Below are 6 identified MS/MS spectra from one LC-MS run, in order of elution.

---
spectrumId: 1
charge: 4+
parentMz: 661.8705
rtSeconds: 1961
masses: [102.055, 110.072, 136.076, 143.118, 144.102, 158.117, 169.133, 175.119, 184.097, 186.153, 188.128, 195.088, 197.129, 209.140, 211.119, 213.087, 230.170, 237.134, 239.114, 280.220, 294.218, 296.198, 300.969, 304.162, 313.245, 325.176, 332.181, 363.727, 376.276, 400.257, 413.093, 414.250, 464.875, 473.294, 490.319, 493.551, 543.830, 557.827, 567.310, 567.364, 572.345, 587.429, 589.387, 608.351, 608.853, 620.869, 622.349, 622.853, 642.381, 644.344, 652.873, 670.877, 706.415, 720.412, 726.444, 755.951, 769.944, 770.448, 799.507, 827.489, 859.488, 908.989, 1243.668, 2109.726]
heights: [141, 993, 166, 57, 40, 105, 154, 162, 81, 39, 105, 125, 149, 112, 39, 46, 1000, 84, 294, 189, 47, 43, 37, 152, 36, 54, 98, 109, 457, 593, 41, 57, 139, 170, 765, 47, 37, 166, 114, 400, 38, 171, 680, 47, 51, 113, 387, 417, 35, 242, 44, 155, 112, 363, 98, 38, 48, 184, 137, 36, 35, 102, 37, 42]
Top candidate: [TMT6plex]-K[TMT6plex]PDSK[Succinyl]EPVVYDTHVNK[TMT6plex] selected as M+1 (prob. 90%)
Modified residues: a TMT 6/10/11-plex tag on the N-terminus, a TMT 6/10/11-plex tag on K1, succinylation on K5 and a TMT 6/10/11-plex tag on K16
Taxon: Mus musculus
Measured neutral mass: 2643.453 Da (M+1 peak)
What each peak is: 102.055 imm(E) | 110.072 imm(H) | 136.076 imm(Y) | 169.133 int PV-CO | 197.129 int PV | 209.140 int HV-CO | 211.119 int TH-CO | 213.087 int PD | 230.170 tag ion | 237.134 int HV | 239.114 int TH | 294.218 b1++ | 296.198 int PVV | 363.727 y4++ | 376.276 y1+ | 400.257 b3++ | 414.250 y5++ | 473.294 y2-NH3+ | 490.319 y2+ | 557.827 b5++ | 587.429 b1+ | 589.387 y3+ | 622.349 b6++ | 622.853 b6++ isotope | 670.877 b7++ | 720.412 b8++ | 726.444 y4+ | 769.944 b9++ | 770.448 b9++ isotope | 799.507 b3+ | 827.489 y5+ | 908.989 b11++

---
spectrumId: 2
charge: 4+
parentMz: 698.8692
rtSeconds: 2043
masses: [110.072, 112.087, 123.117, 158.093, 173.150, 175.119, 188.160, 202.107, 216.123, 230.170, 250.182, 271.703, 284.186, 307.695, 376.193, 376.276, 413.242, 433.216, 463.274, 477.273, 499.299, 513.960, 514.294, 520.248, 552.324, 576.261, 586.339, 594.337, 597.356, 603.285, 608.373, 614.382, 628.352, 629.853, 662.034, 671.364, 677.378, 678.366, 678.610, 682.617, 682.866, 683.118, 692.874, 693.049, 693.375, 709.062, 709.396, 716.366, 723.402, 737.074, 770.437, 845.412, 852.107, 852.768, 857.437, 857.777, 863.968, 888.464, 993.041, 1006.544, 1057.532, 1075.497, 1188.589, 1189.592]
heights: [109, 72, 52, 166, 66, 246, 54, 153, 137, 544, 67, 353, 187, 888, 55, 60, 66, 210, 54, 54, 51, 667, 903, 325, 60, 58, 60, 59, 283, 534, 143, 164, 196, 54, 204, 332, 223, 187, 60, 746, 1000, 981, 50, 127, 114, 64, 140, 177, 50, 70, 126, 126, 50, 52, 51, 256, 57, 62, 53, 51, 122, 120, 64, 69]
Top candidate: [TMT6plex]-IRDPNQGGK[TMT6plex]DITEEIM[Oxidation]SGGGSR selected as M+1 (prob. 99%)
Modified residues: a TMT 6/10/11-plex tag on the N-terminus, a TMT 6/10/11-plex tag on K9 and oxidation on M16
Taxon: Mus musculus
Measured neutral mass: 2791.448 Da (M+1 peak)
What each peak is: 112.087 imm(R-NH3) | 158.093 y1-NH3+ | 175.119 y1+ | 230.170 tag ion | 250.182 b2++ | 307.695 b3++ | 376.193 y4+ | 413.242 b5++ | 433.216 y5+ | 477.273 b6++ | 513.960 b10+++ | 514.294 b10+++ isotope | 520.248 y6+ | 597.356 b3-NH3+ | 603.285 y7-CH4SO+ | 614.382 b3+ | 628.352 b13+++ | 671.364 b14+++ | 682.617 prec-CH4SO++++ | 682.866 prec-CH4SO++++ isotope | 683.118 prec-CH4SO++++ 2nd isotope | 709.062 b15+++ | 709.396 b15+++ isotope | 716.366 y8-CH4SO+ | 770.437 b10++ | 845.412 y9-CH4SO+ | 1006.544 b14++ | 1075.497 y11-CH4SO+ | 1188.589 y12-CH4SO+ | 1189.592 y12-CH4SO+ isotope

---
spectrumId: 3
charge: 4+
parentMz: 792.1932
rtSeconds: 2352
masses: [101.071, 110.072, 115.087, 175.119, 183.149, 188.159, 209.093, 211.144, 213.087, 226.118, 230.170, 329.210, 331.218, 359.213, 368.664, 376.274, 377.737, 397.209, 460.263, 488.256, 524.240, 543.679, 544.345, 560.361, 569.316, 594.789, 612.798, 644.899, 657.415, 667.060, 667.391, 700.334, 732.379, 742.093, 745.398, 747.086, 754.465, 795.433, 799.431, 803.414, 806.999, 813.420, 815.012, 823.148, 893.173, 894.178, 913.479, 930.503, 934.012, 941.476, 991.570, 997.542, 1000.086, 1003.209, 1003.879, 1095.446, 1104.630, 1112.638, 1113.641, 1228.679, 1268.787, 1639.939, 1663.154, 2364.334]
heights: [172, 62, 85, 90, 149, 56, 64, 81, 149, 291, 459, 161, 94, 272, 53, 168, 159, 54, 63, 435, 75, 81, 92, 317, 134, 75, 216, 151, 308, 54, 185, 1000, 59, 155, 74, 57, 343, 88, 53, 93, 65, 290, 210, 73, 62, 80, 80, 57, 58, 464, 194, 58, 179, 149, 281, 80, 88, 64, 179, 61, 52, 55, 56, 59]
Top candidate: [TMT6plex]-EEPDLQPQPASDALRPRPALPPPSK[TMT6plex] selected as M+1 (prob. 99%)
Modified residues: a TMT 6/10/11-plex tag on the N-terminus and a TMT 6/10/11-plex tag on K25
Taxon: Mus musculus
Measured neutral mass: 3164.744 Da (M+1 peak)
What each peak is: 101.071 imm(Q) | 183.149 int LP-CO | 211.144 int LP | 213.087 int PD | 226.118 int QP | 230.170 tag ion | 329.210 y4++ | 331.218 a1+ | 359.213 b1+ | 376.274 y1+ | 377.737 y5++ | 460.263 a2+ | 488.256 b2+ | 543.679 y13+++ | 560.361 y3+ | 644.899 y10++ | 657.415 y4+ | 667.060 y17+++ | 667.391 y17+++ isotope | 700.334 b4+ | 742.093 y19+++ | 754.465 y5+ | 813.420 b5+ | 815.012 y13++ | 893.173 y23+++ | 913.479 a6+ | 930.503 b24+++ | 941.476 b6+ | 991.570 y17-NH3++ | 1000.086 y17++ | 1112.638 y19++

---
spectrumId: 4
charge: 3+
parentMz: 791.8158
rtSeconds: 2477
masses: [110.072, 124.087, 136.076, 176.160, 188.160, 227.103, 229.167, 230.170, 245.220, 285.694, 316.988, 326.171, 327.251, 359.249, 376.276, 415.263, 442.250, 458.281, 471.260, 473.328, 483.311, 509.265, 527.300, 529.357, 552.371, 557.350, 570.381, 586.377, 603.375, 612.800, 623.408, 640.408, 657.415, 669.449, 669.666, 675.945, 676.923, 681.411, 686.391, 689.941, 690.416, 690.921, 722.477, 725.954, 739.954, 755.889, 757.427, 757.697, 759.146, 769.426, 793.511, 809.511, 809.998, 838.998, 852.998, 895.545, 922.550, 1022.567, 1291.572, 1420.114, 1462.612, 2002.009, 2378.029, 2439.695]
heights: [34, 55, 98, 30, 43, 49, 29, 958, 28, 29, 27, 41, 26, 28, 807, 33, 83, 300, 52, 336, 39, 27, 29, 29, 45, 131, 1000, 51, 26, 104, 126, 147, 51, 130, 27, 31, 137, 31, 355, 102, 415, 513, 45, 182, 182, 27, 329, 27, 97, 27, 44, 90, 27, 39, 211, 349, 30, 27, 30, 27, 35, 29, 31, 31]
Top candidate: [TMT6plex]-K[Succinyl]VEAPPAK[TMT6plex]VPEVPPK[TMT6plex] (prob. 90%)
Modified residues: a TMT 6/10/11-plex tag on the N-terminus, succinylation on K1, a TMT 6/10/11-plex tag on K8 and a TMT 6/10/11-plex tag on K15
Taxon: Mus musculus
Measured neutral mass: 2372.426 Da
What each peak is: 227.103 int PE | 230.170 tag ion | 285.694 y3++ | 326.171 int VPE | 359.249 y1-NH3+ | 376.276 y1+ | 458.281 b1+ | 473.328 y2+ | 529.357 a2+ | 552.371 y3-H2O+ | 557.350 b2+ | 570.381 y3+ | 623.408 int PPAK[TMT6plex] | 669.449 y4+ | 681.411 b8-H2O++ | 686.391 b3+ | 690.416 b8++ | 690.921 b8++ isotope | 722.477 int PPAK[TMT6plex]V | 739.954 b9++ | 757.427 b4+ | 852.998 b11++ | 895.545 y6+ | 1022.567 b7+

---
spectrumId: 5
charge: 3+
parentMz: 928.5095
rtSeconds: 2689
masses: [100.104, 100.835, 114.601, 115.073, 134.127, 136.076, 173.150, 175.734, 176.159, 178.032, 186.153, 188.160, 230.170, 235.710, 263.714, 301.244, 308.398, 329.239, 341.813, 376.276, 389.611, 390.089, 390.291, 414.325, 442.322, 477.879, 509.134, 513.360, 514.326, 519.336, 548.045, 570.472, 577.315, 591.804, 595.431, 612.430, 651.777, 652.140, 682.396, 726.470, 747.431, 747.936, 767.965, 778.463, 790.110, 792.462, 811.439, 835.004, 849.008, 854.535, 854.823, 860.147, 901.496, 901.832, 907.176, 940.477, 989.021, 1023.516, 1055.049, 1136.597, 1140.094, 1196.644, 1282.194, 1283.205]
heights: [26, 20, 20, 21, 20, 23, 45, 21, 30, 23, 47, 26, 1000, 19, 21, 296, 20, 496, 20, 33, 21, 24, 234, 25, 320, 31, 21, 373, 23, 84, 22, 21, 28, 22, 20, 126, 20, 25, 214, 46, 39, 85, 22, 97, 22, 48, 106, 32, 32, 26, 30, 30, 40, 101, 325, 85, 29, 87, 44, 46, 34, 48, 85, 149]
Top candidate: [TMT6plex]-VLAVNQENEK[TMT6plex]LM[Oxidation]EEYE[Methyl]K[TMT6plex] (prob. 90%)
Modified residues: a TMT 6/10/11-plex tag on the N-terminus, a TMT 6/10/11-plex tag on K10, oxidation on M12, methylation on E16 and a TMT 6/10/11-plex tag on K17
Taxon: Mus musculus
Measured neutral mass: 2782.507 Da
What each peak is: 136.076 imm(Y) | 230.170 tag ion | 301.244 a1+ | 329.239 b1+ | 376.276 y1+ | 414.325 a2+ | 442.322 b2+ | 513.360 b3+ | 519.336 y2+ | 591.804 y7-H2O++ | 612.430 b4+ | 682.396 y3+ | 726.470 b5+ | 747.431 int EK[TMT6plex]LM[Oxidation] | 792.462 b10++ | 811.439 y4+ | 849.008 b11++ | 854.535 b6+ | 907.176 prec-CH4SO+++ | 940.477 y5+ | 1023.516 y6-CH4SO+ | 1136.597 y7-CH4SO+

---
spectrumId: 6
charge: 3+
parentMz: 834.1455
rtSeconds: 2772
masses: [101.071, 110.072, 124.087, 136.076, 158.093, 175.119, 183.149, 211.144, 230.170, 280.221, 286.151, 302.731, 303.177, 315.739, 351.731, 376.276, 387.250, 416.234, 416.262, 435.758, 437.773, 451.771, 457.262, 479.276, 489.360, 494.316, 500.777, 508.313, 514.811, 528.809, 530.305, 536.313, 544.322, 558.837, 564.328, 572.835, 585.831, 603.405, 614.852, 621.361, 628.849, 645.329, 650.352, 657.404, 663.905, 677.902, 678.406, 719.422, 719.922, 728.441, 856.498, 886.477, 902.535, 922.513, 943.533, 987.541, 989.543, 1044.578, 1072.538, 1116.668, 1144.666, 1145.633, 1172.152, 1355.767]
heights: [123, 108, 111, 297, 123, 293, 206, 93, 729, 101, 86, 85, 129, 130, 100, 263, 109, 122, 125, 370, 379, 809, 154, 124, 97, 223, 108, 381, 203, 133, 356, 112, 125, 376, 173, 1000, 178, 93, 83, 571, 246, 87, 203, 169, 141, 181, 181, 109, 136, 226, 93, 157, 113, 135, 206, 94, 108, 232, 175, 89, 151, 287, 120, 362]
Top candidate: [TMT6plex]-GEK[TMT6plex]ELEPITTSQALQIAGR selected as M+1 (prob. 99%)
Modified residues: a TMT 6/10/11-plex tag on the N-terminus and a TMT 6/10/11-plex tag on K3
Taxon: Mus musculus
Measured neutral mass: 2499.415 Da (M+1 peak)
What each peak is: 101.071 imm(Q) | 158.093 y1-NH3+ | 175.119 y1+ | 183.149 int PI-CO | 211.144 int PI | 230.170 tag ion | 286.151 y3-NH3+ | 303.177 y3+ | 387.250 b3++ | 416.234 b2+ | 416.262 y4+ | 451.771 b4++ | 508.313 b5++ | 544.322 y5+ | 572.835 b6++ | 621.361 b7++ | 657.404 y6+ | 677.902 b8++ | 678.406 b8++ isotope | 719.422 b9-H2O++ | 719.922 b9-H2O++ isotope | 728.441 y7+ | 856.498 y8+ | 902.535 b4+ | 943.533 y9+ | 1044.578 y10+ | 1116.668 a6+ | 1144.666 b6+ | 1145.633 y11+ | 1355.767 y13+

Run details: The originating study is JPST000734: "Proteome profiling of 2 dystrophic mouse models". The sample derives from Mus musculus. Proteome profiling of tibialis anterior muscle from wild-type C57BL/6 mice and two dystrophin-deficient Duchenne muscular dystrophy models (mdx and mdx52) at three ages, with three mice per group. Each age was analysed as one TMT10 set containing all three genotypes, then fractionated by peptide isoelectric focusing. Sample details: strain: C57BL/6 background; material: tibialis anterior muscle; health: mixed: healthy and Duchenne muscular dystrophy models; multiplexed genotypes: wild type, mdx, mdx52 (3 mice each); fraction: IEF fraction 69. Proteins were subjected to digestion with trypsin. MS2 spectra: HCD, acquired on Q Exactive.